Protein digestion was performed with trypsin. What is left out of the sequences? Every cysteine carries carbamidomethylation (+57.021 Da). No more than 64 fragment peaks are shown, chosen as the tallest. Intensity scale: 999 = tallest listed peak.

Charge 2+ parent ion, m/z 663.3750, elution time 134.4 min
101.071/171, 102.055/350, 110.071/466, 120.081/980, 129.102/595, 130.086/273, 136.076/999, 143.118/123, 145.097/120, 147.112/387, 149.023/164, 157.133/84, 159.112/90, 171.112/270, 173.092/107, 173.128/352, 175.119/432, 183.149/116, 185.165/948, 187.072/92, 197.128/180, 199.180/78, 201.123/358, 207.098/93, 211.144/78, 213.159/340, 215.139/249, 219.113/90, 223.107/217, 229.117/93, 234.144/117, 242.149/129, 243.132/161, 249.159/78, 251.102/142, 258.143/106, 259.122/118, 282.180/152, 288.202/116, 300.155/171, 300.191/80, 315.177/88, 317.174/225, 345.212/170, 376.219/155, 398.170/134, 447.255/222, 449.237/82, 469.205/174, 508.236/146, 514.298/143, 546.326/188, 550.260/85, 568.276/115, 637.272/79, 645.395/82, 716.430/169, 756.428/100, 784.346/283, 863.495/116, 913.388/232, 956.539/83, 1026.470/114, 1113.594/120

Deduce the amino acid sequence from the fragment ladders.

Given a precursor m/z of 663.3750 and a charge of 2+, the neutral mass equals 1324.735 Da.

y ladder, read from the C-terminal end, beginning with water plus a proton (19.018):
y1 147.112: +128.094 = K
y2 234.144: +87.032 = S
y4 376.219: +142.075 = maybe A + A
y5 447.255: +71.036 = A
y6 546.326: +99.071 = V
y7 645.395: +99.069 = V
y8 716.430: +71.035 = A
y9 863.495: +147.065 = F
y11 1113.594: +250.099 = possibly S + Y (order not shown)
Remainder from the last y ion to MH+: 212.15 = possibly L/I + V (order not shown)

b series read N-terminus first; origin at a proton (1.007):
b2 213.159: +212.152 = possibly L/I + V (order not shown)
b3 300.191: +87.032 = S

Joining the ladders at b 300.191 and y 863.495: 163.06 = Y

That gives (212.152 Da)SYFAVVA(142.075 Da)SK; these steps do not settle the rest.

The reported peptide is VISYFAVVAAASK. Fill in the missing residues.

The gap of 212.152 is VI, calculated 212.152.
The gap of 142.075 is AA, calculated 142.074.
Whole peptide: calculated 1324.739 Da, measured 1324.735.

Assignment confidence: 99%
Ions assigned:
- imm Y, 136.08
- imm F, 120.08
- a2, 185.17
- y1-H2O, 129.10
- y1, 147.11
- b2, 213.16
- y1-NH3, 130.09
- y5, 447.26
- y6, 546.33
- int. SYFA, 469.21
- y8, 716.43
- y4, 376.22
- b3-H2O, 282.18
- int. SYF, 398.17
- int. VAA, 242.15
- y11, 1113.59
- y2, 234.14
- y9, 863.50
- y7, 645.40
- b3, 300.19